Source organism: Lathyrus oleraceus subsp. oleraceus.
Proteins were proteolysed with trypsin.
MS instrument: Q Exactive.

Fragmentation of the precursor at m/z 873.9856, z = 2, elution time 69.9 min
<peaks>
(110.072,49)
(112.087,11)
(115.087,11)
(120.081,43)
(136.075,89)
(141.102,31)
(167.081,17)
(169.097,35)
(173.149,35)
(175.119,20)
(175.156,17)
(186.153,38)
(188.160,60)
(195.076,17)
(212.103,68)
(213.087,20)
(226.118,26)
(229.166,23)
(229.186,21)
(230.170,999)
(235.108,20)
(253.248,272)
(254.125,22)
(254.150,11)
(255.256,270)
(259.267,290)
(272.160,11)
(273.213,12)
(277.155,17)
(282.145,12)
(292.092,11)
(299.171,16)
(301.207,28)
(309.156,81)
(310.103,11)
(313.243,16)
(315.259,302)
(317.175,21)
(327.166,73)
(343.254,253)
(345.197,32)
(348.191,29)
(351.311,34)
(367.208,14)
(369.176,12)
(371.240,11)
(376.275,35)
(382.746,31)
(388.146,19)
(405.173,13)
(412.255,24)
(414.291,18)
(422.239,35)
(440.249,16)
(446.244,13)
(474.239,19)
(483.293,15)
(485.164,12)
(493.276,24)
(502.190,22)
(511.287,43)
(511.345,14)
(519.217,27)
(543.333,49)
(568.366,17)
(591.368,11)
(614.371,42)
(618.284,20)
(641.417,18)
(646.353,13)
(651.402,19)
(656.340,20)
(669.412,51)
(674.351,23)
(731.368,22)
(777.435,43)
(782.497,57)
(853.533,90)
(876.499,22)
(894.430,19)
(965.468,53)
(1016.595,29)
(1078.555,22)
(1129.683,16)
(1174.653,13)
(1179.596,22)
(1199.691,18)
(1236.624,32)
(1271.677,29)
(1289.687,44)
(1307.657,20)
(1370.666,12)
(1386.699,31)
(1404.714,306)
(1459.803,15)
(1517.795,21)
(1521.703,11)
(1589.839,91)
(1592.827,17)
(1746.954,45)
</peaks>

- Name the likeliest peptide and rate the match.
  1. [TMT6plex]-LPAGTIAYLVNRDD	99%

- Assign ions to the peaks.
  112.09 imm. R-NH3
136.08 imm. Y
226.12 PAG internal
230.17 tag ion
254.15 GTI-H2O internal
272.16 GTI internal
315.26 a1
327.17 PAGT internal
343.25 b1
348.19 IAY internal
388.15 y3-NH3
405.17 y3
440.25 PAGTI internal
502.19 y4-NH3
511.29 PAGTIA internal
511.35 b3
519.22 y4
568.37 b4
618.28 y5
641.42 a5
651.40 b5-H2O
669.41 b5
731.37 y6
782.50 b6
853.53 b7
894.43 y7
965.47 y8
1016.60 b8
1078.56 y9
1129.68 b9
1179.60 y10
1236.62 y11
1307.66 y12
1386.70 y13-H2O
1404.71 y13
1746.95 prec